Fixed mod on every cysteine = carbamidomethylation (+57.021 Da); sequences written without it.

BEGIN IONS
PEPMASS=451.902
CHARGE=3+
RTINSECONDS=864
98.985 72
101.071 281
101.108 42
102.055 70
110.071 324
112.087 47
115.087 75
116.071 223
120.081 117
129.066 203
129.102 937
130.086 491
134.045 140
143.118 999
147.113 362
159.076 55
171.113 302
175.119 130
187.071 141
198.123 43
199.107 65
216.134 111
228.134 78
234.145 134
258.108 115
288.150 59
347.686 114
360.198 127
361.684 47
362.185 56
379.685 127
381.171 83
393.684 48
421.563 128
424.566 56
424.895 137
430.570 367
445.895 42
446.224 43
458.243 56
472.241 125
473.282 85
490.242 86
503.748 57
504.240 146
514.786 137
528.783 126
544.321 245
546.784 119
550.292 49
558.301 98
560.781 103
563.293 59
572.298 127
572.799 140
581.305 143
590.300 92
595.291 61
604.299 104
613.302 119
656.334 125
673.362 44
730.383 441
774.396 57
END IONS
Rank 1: M[+15.9949]ADRDRFVLSK
Probability: 0.90
Other contenders: nothing close
Explained intensity: 32%
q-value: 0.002
Source protein: Transketolase 1 (tktA, C7GFA3)
Protein positions: 56-66
Organism: Roseburia intestinalis
Marked peaks:
y1 147.113
y2 234.145
b6²⁺ 381.171
b8²⁺ 504.240
b9²⁺ 560.781
b10²⁺ 604.299
y1-H2O 129.102
y1-NH3 130.086
y2-H2O 216.134
b10-H2O²⁺ 595.291
precursor-CH4SO³⁺ 430.570
precursor-H2O³⁺ 445.895
precursor-NH3³⁺ 446.224
imm. K 101.108
imm. R-NH3 112.087
imm. F 120.081
Likely also present: AVGEALANR, 2+, precursor 450.75. Ions: b2 171.113, y1 175.119, b3 228.134, y3 360.198, y4 473.282, y5 544.321, y6 673.362, y7 730.383

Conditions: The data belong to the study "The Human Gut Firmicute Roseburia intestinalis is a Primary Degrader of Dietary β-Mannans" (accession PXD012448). Organism of origin: Roseburia intestinalis L1-82. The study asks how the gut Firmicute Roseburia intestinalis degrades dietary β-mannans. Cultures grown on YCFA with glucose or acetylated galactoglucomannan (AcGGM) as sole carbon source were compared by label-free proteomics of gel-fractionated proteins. Recorded for this sample: strain: L1-82; genome: PRJNA30005; medium: YCFA with 0.5% acetylated galactoglucomannan; time: mid-exponential phase. Proteolysis: trypsin. Spectra were acquired by HCD fragmentation; the instrument was Q Exactive.